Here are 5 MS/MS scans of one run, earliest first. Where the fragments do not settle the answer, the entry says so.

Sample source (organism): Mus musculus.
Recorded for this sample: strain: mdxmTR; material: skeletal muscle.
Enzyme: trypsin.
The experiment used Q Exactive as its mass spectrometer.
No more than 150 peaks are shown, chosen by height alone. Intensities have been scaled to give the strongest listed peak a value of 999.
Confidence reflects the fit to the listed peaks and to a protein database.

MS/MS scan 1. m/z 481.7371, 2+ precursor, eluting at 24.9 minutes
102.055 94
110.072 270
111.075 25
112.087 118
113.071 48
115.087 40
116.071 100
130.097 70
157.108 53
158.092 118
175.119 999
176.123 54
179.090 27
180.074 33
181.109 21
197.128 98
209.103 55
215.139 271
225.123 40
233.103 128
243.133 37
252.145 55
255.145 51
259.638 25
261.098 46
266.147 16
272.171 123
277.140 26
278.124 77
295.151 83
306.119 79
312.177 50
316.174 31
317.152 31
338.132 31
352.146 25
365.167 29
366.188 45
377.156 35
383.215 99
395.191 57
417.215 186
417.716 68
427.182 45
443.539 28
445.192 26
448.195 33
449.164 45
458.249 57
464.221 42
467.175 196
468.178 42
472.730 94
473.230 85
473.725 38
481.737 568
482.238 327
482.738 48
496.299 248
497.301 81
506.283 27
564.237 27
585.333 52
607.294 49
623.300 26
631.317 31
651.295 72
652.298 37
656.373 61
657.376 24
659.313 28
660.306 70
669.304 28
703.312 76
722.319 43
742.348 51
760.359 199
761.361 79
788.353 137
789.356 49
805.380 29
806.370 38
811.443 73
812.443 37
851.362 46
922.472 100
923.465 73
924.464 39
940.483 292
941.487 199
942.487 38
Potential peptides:
- ELSDIAHR and a sodium ion in place of a proton (+21.982 Da), position not fixed by the fragments (90%)
Interpreted peaks:
110.07,H immonium
111.08,H immonium iso1
112.09,R-NH3 immonium
157.11,y1-H2O
158.09,y1-NH3
175.12,y1
176.12,y1 iso1
181.11,internal AH-CO
209.10,internal AH
295.15,y2-NH3
312.18,y2
352.15,b3
366.19,y3-NH3
383.22,y3
449.16,b4-H2O
467.18,b4
468.18,b4 iso1
472.73,p-H2O 2+
473.23,p-H2O 2+ iso1
481.74,p 2+
482.24,p 2+ iso1
482.74,p 2+ iso2
496.30,y4
497.30,y4 iso1
623.30,a6
651.30,b6
652.30,b6 iso1
760.36,a7
761.36,a7 iso1
788.35,b7
789.36,b7 iso1
811.44,y7
812.44,y7 iso1

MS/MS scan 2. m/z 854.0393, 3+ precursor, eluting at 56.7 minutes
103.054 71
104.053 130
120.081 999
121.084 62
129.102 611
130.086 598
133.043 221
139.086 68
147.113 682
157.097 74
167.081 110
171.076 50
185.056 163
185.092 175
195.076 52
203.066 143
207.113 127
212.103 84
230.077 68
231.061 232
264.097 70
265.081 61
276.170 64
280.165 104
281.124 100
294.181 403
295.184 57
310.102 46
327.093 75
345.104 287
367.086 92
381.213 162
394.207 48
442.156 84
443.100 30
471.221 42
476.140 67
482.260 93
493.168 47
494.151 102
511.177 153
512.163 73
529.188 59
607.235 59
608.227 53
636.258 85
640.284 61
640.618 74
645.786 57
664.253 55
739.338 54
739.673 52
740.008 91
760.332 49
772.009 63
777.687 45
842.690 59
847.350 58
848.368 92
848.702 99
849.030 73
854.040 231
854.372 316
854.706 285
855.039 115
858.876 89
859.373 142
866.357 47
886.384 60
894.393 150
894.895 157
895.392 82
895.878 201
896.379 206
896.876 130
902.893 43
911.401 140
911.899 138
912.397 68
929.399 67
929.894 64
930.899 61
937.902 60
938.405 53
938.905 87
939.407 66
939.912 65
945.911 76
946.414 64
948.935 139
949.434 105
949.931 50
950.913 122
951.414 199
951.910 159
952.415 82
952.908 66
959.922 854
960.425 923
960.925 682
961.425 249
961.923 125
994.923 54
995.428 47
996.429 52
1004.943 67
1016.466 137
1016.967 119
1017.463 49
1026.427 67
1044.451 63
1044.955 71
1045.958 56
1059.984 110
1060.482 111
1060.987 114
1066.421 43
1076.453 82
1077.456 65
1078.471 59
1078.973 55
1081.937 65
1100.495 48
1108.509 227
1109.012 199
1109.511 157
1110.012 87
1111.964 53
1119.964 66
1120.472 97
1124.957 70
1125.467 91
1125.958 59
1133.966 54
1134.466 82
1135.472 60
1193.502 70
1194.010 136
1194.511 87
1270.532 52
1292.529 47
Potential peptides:
- DDNPSLPPFERPEAEAMC(+57.02)TSFK plus a sodium ion in place of a proton (+21.982 Da), site not determined (90%)
Source protein: Albumin (Alb, P07724)
Interpreted peaks:
104.05,M immonium
120.08,F immonium
121.08,F immonium iso1
129.10,y1-H2O
130.09,y1-NH3
133.04,C(cam) immonium
147.11,y1
157.10,internal PS-CO
167.08,internal PS-H2O
185.09,internal PS
203.07,a2
212.10,internal NP
230.08,internal DN
231.06,b2
276.17,y2-H2O
294.18,y2
295.18,y2 iso1
327.09,b3-H2O
345.10,b3
381.21,y3
442.16,b4
482.26,y4
511.18,b5-H2O
512.16,b5-NH3
529.19,b5
645.79,b11 2+
739.34,y19 3+
739.67,y19 3+ iso1
740.01,y19 3+ iso2
848.37,p-NH3 3+
848.70,p-NH3 3+ iso1
849.03,p-NH3 3+ iso2
854.04,p 3+
854.37,p 3+ iso1
854.71,p 3+ iso2
855.04,p 3+ iso3
858.88,b15 2+
859.37,b15 2+ iso1
894.39,b16 2+
894.90,b16 2+ iso1
895.39,b16 2+ iso2
902.89,y15-NH3 2+
911.40,y15 2+
911.90,y15 2+ iso1
912.40,y15 2+ iso2
950.91,b17-H2O 2+
951.41,b17-H2O 2+ iso1
951.91,b17-H2O 2+ iso2
952.42,b17-H2O 2+ iso3
959.92,b17 2+
960.43,b17 2+ iso1
960.93,b17 2+ iso2
961.43,b17 2+ iso3
1016.47,y17 2+
1016.97,y17 2+ iso1
1017.46,y17 2+ iso2
1044.45,y9
1059.98,y18 2+
1060.48,y18 2+ iso1
1060.99,y18 2+ iso2
1081.94,b19-NH3 2+
1108.51,y19 2+
1109.01,y19 2+ iso1
1109.51,y19 2+ iso2
1110.01,y19 2+ iso3
1124.96,b20-H2O 2+
1125.47,b20-H2O 2+ iso1
1133.97,b20 2+
1134.47,b20 2+ iso1
1270.53,y11

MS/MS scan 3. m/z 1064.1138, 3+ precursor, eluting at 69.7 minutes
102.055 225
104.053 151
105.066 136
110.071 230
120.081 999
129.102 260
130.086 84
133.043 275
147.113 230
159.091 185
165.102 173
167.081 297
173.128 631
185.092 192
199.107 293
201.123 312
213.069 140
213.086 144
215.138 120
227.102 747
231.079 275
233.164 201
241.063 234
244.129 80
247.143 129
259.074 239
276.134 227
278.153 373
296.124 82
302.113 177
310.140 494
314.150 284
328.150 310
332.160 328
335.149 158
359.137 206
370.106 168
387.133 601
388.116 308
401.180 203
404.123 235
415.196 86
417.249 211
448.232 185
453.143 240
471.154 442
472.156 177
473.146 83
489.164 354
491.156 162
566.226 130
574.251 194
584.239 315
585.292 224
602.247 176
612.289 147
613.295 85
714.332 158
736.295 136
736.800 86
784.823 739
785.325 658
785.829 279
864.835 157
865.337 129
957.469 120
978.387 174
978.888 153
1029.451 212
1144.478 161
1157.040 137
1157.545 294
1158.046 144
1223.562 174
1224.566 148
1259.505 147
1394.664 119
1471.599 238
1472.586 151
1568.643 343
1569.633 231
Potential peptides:
- SLSC(+57.02)GADWVFIPEC(+57.02)PPDDDWEEHLC(+57.02)R (90%)
PTMs: carbamidomethylation on C4, carbamidomethylation on C14 and carbamidomethylation on C25
Molecular formula: C138H196N36O46S3
Error: -2.2 ppm
Cleavages seen: 11 of 25
Source protein: ATP-dependent 6-phosphofructokinase, muscle type (Pfkm, P47857)
Order not shown by the fragments: S1-L2, S3-E13, P16-D17, W20-E21, C25-R26
Interpreted peaks:
102.06,E immonium
110.07,H immonium
120.08,F immonium
133.04,C(cam) immonium
159.09,W immonium
173.13,a2
201.12,b2
310.14,internal PPD
335.15,y2
387.13,internal PEC(+57.02)
401.18,internal DWV
404.12,internal C(+57.02)GAD
448.23,y3
585.29,y4
714.33,y5
736.30,y11 2+
736.80,y11 2+ iso1
784.82,y12 2+
785.33,y12 2+ iso1
785.83,y12 2+ iso2
864.84,y13 2+
865.34,y13 2+ iso1
1029.45,y7
1144.48,y8
1259.51,y9
1471.60,y11
1568.64,y12

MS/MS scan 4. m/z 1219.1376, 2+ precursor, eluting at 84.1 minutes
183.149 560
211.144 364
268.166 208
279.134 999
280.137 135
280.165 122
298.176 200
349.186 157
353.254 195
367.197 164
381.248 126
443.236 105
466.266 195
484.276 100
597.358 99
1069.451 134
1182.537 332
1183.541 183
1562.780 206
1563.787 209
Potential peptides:
- GEEEPFHSVGLPIGLPLSSVIPY (60%)
Interpreted peaks:
268.17,internal GLP
279.13,y2
280.14,y2 iso1
280.17,internal PLS-H2O
298.18,internal PLS
381.25,internal GLPI
484.28,internal PLSSV
597.36,internal PLSSVI
1069.45,b10
1182.54,b11
1183.54,b11 iso1
1562.78,b15
1563.79,b15 iso1

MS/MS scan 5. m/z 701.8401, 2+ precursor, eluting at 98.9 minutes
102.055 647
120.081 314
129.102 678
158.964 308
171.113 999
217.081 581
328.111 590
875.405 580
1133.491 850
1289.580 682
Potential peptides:
- IGVEEFSTLVAES plus a sodium ion in place of a proton (+21.982 Da), site not determined (40%)
Interpreted peaks:
102.06,E immonium
120.08,F immonium
171.11,b2
328.11,y3
875.41,y8
1133.49,y10
1289.58,y12